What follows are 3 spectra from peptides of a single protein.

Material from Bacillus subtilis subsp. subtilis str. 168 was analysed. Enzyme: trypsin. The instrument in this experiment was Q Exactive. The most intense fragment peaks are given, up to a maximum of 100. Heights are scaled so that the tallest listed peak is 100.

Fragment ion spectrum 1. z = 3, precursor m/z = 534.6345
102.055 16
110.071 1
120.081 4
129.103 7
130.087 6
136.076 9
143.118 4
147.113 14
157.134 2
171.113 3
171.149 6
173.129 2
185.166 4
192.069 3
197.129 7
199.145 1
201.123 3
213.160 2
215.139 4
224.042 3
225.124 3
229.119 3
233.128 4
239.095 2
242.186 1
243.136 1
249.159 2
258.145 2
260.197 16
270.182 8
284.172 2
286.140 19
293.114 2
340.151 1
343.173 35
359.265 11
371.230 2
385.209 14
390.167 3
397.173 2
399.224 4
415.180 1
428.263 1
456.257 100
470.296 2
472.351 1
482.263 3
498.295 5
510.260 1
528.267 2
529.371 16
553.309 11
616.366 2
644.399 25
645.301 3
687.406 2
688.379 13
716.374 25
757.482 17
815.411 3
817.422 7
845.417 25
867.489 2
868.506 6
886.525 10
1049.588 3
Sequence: RADLPYEIDGIVIK, firm
Assignments: 147.113 (y1 +K); 260.197 (y2 +I); 359.265 (y3 +V); 472.351 (y4 +I); 529.371 (y5 +G); 644.399 (y6 +D); 757.482 (y7 +I); 886.525 (y8 +E); 1049.588 (y9 +Y); 343.173 (b3 +RAD); 456.257 (b4 +L); 553.309 (b5 +P); 716.374 (b6 +Y); 845.417 (b7 +E); 129.103 (y1-H2O); 130.087 (y1-NH3); 242.186 (y2-H2O); 528.267 (b9-H2O^2); 428.263 (a4); 688.379 (a6); 817.422 (a7); 143.118 (internal GI-CO); 171.113 (internal GI); 185.166 (internal IV-CO); 201.123 (internal DL-CO); 213.160 (internal IV); 215.139 (internal EI-CO); 225.124 (internal EI-H2O); 229.119 (internal DL); 243.136 (internal EI); 270.182 (internal GIV); 286.140 (internal IDG); 293.114 (internal YE); 385.209 (internal DGIV); 390.167 (internal PYE); 399.224 (internal IDGI); 415.180 (internal EIDG); 102.055 (imm(E)); 136.076 (imm(Y))

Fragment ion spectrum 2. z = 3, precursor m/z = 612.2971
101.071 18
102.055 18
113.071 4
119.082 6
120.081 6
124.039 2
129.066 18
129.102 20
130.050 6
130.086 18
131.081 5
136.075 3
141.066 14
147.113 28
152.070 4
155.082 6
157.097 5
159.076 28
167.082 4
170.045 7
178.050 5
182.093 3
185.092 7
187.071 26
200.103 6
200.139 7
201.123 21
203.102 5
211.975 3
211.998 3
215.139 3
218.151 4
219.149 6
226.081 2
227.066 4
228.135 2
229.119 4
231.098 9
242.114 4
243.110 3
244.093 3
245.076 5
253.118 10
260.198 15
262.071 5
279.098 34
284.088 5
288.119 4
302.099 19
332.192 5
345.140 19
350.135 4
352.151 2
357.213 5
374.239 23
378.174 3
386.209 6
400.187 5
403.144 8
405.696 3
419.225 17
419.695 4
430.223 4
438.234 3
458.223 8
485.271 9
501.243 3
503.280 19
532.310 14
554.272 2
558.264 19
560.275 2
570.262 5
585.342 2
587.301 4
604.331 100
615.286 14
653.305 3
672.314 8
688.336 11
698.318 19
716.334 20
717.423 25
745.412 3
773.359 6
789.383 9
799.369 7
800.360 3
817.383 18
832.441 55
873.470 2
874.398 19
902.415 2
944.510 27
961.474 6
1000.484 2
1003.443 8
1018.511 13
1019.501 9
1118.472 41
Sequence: GATRGDGTTGEDITENLK, firm
Assignments: 147.113 (y1 +K); 260.198 (y2 +L); 374.239 (y3 +N); 503.280 (y4 +E); 604.331 (y5 +T); 717.423 (y6 +I); 832.441 (y7 +D); 961.474 (y8 +E); 1018.511 (y9 +G); 560.275 (y10^2 +T); 129.066 (b2 +GA); 386.209 (b4 +TR); 558.264 (b6 +GD); 615.286 (b7 +G); 716.334 (b8 +T); 817.383 (b9 +T); 874.398 (b10 +G); 1003.443 (b11 +E); 1118.472 (b12 +D); 129.102 (y1-H2O); 130.086 (y1-NH3); 357.213 (y3-NH3); 485.271 (y4-H2O); 587.301 (y5-NH3); 1000.484 (y9-H2O); 501.243 (y9-NH3^2); 698.318 (b8-H2O); 799.369 (b9-H2O); 800.360 (b9-NH3); 400.187 (b9-H2O^2); 101.071 (a2); 688.336 (a8); 789.383 (a9); 131.081 (internal GT-CO); 141.066 (internal GT-H2O); 159.076 (internal GT); 185.092 (internal TT-H2O); 187.071 (internal GE); 200.139 (internal NL-CO); 201.123 (internal DI-CO); 203.102 (internal TT); 215.139 (internal IT); 226.081 (internal EN-H2O); 227.066 (internal ED-H2O); 228.135 (internal NL); 229.119 (internal DI); 231.098 (internal TE); 244.093 (internal EN); 245.076 (internal ED); 284.088 (internal GED-H2O); 288.119 (internal TGE); 302.099 (internal GED); 345.140 (internal TEN); 403.144 (internal TGED); 458.223 (internal ITEN); 102.055 (imm(E))

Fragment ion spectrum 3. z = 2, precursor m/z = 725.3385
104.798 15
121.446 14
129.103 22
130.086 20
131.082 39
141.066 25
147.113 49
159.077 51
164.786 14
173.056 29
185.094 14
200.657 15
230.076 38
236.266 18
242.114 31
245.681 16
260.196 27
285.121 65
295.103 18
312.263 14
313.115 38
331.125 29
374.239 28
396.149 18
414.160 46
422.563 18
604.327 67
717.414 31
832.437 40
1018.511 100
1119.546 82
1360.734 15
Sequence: GDGTTGEDITENLK, firm
Assignments: 147.113 (y1 +K); 260.196 (y2 +L); 374.239 (y3 +N); 604.327 (y5 +TE); 717.414 (y6 +I); 832.437 (y7 +D); 1018.511 (y9 +GE); 1119.546 (y10 +T); 173.056 (b2 +GD); 230.076 (b3 +G); 331.125 (b4 +T); 129.103 (y1-H2O); 130.086 (y1-NH3); 313.115 (b4-H2O); 414.160 (b5-H2O); 131.082 (internal GT-CO); 141.066 (internal GT-H2O); 159.077 (internal GT)

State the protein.
DNA ligase (ligA, O31498).

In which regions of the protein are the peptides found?
GATRGDGTTGEDITENLK (133-150), GDGTTGEDITENLK (137-150), RADLPYEIDGIVIK (273-286).

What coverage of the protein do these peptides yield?
The peptides include 32 of the 668 residues of the protein (5%).